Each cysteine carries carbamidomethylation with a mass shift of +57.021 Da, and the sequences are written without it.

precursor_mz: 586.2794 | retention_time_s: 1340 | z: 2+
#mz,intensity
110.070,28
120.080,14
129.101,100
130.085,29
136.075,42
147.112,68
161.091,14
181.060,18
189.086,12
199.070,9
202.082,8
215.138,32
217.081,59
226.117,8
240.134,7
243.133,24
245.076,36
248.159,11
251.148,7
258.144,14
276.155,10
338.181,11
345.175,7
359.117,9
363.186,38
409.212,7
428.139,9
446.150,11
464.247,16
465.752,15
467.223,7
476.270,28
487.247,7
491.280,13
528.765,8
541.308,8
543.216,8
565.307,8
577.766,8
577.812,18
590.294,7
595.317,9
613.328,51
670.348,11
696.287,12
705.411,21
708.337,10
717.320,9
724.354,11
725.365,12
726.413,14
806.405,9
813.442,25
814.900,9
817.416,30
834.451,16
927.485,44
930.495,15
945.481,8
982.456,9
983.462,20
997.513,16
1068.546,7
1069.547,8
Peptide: DENSIHLSEK - 99%
Modifications: none
Formula: C48H78N14O20
Calculated monoisotopic mass: 1170.5517 Da
Error: -6.3 ppm
Share of listed intensity explained: 57%
Bond coverage: 9 of 9
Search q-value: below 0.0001
From protein: Adenylosuccinate lyase (Fjoh_0424, A5FMW1)
Location: 114-123
Order taken from the database: none
Peak identities: 147.11 y1 | 276.16 y2 | 363.19 y3 | 476.27 y4 | 613.33 y5 | 726.41 y6 | 813.44 y7 | 927.49 y8 | 464.25 y8²⁺ | 528.77 y9²⁺ | 245.08 b2 | 359.12 b3 | 446.15 b4 | 696.29 b6 | 129.10 y1-H2O | 130.09 y1-NH3 | 258.14 y2-H2O | 345.18 y3-H2O | 595.32 y5-H2O | 428.14 b4-H2O | 217.08 a2 | 577.77 prec-NH3²⁺ | 202.08 int NS | 251.15 int IH | 338.18 int SIH | 467.22 int HLSE | 110.07 Imm-H

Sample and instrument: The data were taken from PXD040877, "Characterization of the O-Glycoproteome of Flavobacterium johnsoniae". The sample is from Flavobacterium johnsoniae UW101. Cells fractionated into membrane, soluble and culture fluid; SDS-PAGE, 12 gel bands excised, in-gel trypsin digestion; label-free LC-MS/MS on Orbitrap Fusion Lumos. Conditions of this sample: strain: UW101; material: soluble fraction; extract: SDS-PAGE gel bands, trypsin digest. The proteins were cleaved with trypsin. The measurements were made on Orbitrap Fusion Lumos.